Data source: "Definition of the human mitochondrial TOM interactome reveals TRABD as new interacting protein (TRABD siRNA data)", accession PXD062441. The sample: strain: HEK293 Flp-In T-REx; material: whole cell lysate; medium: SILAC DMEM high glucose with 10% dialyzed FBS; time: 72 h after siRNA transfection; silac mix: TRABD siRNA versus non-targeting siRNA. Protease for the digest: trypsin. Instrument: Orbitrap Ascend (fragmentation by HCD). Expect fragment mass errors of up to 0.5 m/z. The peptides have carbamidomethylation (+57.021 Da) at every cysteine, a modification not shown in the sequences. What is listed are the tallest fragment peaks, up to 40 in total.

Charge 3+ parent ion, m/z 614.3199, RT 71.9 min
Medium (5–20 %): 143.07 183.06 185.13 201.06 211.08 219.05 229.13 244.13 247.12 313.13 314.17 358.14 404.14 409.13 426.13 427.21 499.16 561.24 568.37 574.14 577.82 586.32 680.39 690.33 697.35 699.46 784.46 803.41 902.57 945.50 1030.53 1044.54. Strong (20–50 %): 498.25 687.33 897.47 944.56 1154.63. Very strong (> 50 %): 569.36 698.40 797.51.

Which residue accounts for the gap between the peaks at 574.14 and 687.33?
The residue matching the gap of 113.19 is leucine or isoleucine (L/I), residue mass 113.08.

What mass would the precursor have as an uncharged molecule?
1839.938 Da = 3 × (m/z − 1.00728).

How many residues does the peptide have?
Residue count: 16.

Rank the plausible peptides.
GIDQCIPLFVEAALER[Label:13C(6)15N(4)] [very strong]

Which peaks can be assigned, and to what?
185.13,y1 +R[Label:13C(6)15N(4)]
314.17,y2 +E
427.21,y3 +L
498.25,y4 +A
569.36,y5 +A
698.40,y6 +E
797.51,y7 +V
944.56,y8 +F
1154.63,y10 +PL
577.82,y10^2
574.14,b5
687.33,b6 +I
784.46,b7 +P
897.47,b8 +L
1044.54,b9 +F
409.13,y3-18
680.39,y6-18
143.07,a2
499.16,y4 M+1
699.46,y6 M+1
945.50,y8 M+1

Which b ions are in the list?
b5, b6, b7, b8 and b9.

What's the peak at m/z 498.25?
You are looking at y4 at m/z 498.25, which corresponds to the last 4 residues (ALER), charge 1+.

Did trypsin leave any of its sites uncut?
Zero.